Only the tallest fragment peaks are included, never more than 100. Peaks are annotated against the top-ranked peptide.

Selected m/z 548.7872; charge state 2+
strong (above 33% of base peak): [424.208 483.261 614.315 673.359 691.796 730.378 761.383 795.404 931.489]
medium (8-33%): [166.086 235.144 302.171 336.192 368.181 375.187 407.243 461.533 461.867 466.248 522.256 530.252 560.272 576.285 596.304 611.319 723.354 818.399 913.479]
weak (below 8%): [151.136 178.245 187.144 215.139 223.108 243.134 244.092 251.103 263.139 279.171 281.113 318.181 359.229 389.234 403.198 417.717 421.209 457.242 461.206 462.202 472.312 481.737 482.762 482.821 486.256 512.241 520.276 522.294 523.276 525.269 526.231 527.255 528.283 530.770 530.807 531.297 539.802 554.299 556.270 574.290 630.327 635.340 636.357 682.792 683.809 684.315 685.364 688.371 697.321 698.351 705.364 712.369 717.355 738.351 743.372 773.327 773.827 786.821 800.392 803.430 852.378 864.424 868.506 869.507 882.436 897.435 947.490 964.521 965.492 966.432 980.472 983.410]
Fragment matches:
166.09  y1 +F
279.17  y2 +L
336.19  y3 +G
483.26  y4 +F
554.30  y5 +A
611.32  y6 +G
698.35  y7 +S
795.40  y8 +P
882.44  y9 +S
215.14  b2 +TI
302.17  b3 +S
486.26  b5 +PS
614.32  b7 +GA
761.38  b8 +F
818.40  b9 +G
931.49  b10 +L
318.18  y3-H2O
864.42  y9-H2O
525.27  b6-H2O
596.30  b7-H2O
743.37  b8-H2O
800.39  b9-H2O
913.48  b10-H2O
187.14  a2
First choice: TISPSGAFGLF
Probability correct: 0.99
Theoretical neutral mass: 1095.5601 Da
Precursor error: -0.2 ppm
Explained intensity: 41%
Cleavages seen: 9 of 10
Protein's organism: Homo sapiens
Probably mixed in: SLPDFGISYV/2 at m/z 549.28, with y3 368.18, b5 560.27, b7 730.38, y8 897.44, b9 980.47

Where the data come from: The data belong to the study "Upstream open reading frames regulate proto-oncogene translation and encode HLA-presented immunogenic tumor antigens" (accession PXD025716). The sample was sourced from Homo sapiens. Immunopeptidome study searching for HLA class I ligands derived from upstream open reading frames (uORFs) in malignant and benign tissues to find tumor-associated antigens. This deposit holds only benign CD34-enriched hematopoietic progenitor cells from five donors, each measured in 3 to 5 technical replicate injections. The peptides went into the measurement without being digested by a protease. Fragmentation method: CID.